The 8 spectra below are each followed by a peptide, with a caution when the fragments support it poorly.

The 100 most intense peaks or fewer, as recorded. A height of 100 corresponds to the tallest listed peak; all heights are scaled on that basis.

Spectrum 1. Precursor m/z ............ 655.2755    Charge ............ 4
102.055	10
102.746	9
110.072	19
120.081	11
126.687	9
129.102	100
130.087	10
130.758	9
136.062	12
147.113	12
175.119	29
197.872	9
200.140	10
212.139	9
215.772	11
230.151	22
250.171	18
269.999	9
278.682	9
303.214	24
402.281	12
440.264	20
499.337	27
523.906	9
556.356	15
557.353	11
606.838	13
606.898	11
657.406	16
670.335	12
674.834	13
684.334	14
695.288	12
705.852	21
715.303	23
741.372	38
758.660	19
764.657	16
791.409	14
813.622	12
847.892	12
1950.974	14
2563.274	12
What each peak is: none
Likeliest peptide: no reliable match

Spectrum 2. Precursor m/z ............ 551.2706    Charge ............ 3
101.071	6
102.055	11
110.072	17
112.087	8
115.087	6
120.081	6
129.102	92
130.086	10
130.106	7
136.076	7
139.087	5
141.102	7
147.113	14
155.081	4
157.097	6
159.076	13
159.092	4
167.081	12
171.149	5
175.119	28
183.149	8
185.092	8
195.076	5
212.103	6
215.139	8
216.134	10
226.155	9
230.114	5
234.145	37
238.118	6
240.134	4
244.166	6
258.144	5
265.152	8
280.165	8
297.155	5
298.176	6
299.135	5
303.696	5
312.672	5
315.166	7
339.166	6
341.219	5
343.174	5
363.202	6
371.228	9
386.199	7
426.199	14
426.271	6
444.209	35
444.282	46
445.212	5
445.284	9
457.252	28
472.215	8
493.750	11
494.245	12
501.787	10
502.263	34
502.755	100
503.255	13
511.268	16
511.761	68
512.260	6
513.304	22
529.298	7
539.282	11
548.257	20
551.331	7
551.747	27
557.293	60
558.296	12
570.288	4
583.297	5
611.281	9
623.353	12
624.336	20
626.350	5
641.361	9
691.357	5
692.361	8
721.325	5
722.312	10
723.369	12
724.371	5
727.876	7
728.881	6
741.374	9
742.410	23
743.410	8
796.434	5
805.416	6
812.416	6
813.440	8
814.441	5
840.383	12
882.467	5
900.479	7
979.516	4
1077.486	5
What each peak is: 129.102: y1-H2O; 557.293: b5; 444.282: y4; 234.145: y2; 444.209: b4; 742.410: y7-H3PO4; 513.304: y5-H3PO4; 548.257: y10^2; 147.113: y1; 426.199: b4-H2O; 159.076: a2; 558.296: b5 M+1; 723.369: b7-H2O; 840.383: y7; 539.282: b5-H2O; 102.055: E immonium; 722.312: y6-NH3; 130.086: y1-NH3; 216.134: y2-H2O; 641.361: y6-H3PO4; 741.374: b7; 611.281: y5; 445.284: y4 M+1; 371.228: int(KEI); 813.440: y8-H3PO4; 743.410: y7-H3PO4 M+1; 280.165: int(IPS-H2O); 130.106: y1-H2O M+1; 315.166: b3; 529.298: a5; 900.479: y9-H3PO4; 101.071: Q immonium; 812.416: b8; 298.176: int(IPS); 426.271: y4-H2O; 445.212: b4 M+1; 724.371: b7-H2O M+1; 297.155: b3-H2O; 721.325: y6-H2O; 814.441: y8-H3PO4 M+1
Likeliest peptide: DAKEIPSATQS(ph)PISK - very strong, 99%
Mods: phosphorylation on S11
Chemical formula: C67H115N18O28P
Monoisotopic mass: 1650.7866 Da
Share of listed intensity explained: 48%
Source protein: Myb-binding protein 1A (MYBBP1A, Q9BQG0)

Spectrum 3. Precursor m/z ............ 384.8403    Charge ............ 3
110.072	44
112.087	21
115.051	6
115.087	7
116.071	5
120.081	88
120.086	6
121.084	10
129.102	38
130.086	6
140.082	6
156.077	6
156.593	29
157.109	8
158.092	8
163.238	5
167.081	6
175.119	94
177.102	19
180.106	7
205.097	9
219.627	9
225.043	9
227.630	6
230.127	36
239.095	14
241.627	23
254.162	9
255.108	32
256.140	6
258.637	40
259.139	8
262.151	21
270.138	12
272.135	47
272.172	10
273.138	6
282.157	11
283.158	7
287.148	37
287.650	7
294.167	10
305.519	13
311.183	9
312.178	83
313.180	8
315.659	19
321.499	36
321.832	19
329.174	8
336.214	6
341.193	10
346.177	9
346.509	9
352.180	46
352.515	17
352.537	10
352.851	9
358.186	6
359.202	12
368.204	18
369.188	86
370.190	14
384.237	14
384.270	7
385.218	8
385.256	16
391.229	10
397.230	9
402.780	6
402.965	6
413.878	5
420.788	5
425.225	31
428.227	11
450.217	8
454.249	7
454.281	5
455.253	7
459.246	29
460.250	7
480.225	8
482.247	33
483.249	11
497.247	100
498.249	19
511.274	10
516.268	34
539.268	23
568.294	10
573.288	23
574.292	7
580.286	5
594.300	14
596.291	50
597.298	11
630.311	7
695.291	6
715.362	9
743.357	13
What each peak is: 175.119: y1; 312.178: y2; 352.180: parent-H3PO4^3; 110.072: H immonium; 287.148: b5^2; 482.247: y4-H3PO4; 156.593: y2^2; 573.288: b5; 241.627: y4-H3PO4^2; 112.087: R-NH3 immonium; 352.515: parent-H3PO4^3 M+1; 743.357: b7-H3PO4; 483.249: y4-H3PO4 M+1; 294.167: y2-H2O; 352.851: parent-H3PO4^3 M+2; 158.092: y1-NH3; 157.109: y1-H2O; 313.180: y2 M+1; 574.292: b5 M+1; 287.650: b5^2 M+1
Likeliest peptide: KTEVDT(ph)SHR - moderate, 70%; alternatively KTEVDTS(ph)HR - very weak, 25%
Same sequence; the site is what is uncertain.
Source protein: Tetratricopeptide repeat protein 21B (TTC21B, Q7Z4L5)

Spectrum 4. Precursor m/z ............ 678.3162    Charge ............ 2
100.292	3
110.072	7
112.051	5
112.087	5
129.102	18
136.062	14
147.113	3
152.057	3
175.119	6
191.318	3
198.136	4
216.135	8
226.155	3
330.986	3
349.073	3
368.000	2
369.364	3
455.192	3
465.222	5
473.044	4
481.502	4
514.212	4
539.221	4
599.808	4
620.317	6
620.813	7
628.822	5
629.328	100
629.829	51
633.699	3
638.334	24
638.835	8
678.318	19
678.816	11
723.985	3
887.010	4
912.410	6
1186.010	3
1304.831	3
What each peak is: none
Likeliest peptide: no confident match

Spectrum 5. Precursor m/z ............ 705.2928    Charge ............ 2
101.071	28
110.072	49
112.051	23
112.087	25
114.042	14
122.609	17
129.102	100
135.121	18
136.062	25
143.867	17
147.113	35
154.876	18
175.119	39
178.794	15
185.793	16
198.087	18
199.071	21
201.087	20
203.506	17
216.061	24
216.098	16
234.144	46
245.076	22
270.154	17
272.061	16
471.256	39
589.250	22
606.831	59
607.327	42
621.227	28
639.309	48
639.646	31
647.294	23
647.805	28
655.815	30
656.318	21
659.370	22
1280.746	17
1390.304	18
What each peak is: none
Likeliest peptide: unknown

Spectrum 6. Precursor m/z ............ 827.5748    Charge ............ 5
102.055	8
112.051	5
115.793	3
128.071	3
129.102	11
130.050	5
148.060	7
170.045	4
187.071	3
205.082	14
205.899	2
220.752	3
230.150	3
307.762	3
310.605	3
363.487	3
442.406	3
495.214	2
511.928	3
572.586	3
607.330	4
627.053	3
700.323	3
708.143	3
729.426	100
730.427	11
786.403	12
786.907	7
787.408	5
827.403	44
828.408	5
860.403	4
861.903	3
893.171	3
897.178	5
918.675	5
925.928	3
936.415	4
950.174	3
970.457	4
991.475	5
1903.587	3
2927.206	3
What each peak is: none
Likeliest peptide: no reliable match

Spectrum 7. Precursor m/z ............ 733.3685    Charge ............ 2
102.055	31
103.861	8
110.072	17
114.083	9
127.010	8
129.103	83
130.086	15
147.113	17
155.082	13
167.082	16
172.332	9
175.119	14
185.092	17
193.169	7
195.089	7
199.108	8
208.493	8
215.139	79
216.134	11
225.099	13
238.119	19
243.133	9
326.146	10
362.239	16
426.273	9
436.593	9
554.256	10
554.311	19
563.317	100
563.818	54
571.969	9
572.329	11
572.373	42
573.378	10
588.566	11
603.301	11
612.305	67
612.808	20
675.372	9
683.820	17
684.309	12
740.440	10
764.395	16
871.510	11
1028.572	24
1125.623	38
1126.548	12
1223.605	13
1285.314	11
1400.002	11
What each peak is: none
Likeliest peptide: no confident match

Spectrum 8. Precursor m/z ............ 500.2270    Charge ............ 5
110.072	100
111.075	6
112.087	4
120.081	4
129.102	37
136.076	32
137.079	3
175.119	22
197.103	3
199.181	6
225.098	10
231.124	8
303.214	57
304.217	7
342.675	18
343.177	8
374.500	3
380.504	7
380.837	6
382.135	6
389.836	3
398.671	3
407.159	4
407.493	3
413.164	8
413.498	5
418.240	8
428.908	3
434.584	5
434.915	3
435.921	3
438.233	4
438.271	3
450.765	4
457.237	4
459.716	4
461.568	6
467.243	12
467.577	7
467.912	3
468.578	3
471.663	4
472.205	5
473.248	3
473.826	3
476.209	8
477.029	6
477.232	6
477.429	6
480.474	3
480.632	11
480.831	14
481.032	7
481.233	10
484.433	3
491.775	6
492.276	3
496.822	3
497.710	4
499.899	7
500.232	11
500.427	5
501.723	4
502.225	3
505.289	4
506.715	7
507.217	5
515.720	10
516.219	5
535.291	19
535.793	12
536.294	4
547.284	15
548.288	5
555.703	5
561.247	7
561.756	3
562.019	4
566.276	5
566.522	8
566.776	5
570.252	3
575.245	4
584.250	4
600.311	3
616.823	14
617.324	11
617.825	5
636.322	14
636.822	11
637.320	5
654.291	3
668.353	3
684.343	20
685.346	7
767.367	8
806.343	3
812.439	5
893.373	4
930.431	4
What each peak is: 110.072: H immonium; 303.214: y2; 136.076: Y immonium; 175.119: y1; 684.343: y5; 535.291: y9^2; 342.675: y5^2; 547.284: y4; 480.831: parent-H3PO4^5 M+1; 616.823: y10^2; 535.793: y9^2 M+1; 480.632: parent-H3PO4^5; 617.324: y10^2 M+1; 500.232: parent^5; 515.720: b10-H3PO4^2; 225.098: b2; 481.233: parent-H3PO4^5 M+3; 343.177: y5^2 M+1; 418.240: y3; 481.032: parent-H3PO4^5 M+2; 685.346: y5 M+1; 304.217: y2 M+1; 491.775: y8^2; 382.135: int(HED); 111.075: H immonium M+1; 617.825: y10^2 M+2; 555.703: b10-H2O^2; 472.205: b9-H3PO4^2; 812.439: y6; 500.427: parent^5 M+1; 548.288: y4 M+1; 516.219: b10-H3PO4^2 M+1; 112.087: R-NH3 immonium; 457.237: y11^3; 120.081: F immonium; 536.294: y9^2 M+2; 584.250: b11-H3PO4^2; 496.822: parent-NH3^5; 197.103: a2; 398.671: b8-H3PO4^2; 137.079: Y immonium M+1; 492.276: y8^2 M+1
Likeliest peptide: HSGSDRSS(ph)FSHYSGLKHEDKR - weak, 45%; alternatively HSGSDRS(ph)SFSHYSGLKHEDKR - weak, 40%; alternatively HSGS(ph)DRSSFSHYSGLKHEDKR - very weak, 5%
Same sequence; the site is what is uncertain.
Source protein: SERPINE1 mRNA-binding protein 1 (SERBP1, Q8NC51)

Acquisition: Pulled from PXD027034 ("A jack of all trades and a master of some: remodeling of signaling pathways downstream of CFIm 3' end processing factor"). Material from Homo sapiens was analysed. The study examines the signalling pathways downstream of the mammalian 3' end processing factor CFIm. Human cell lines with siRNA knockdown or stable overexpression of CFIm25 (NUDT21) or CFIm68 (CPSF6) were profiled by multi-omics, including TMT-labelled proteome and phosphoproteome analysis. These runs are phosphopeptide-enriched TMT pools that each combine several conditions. Acquired on Q Exactive HF.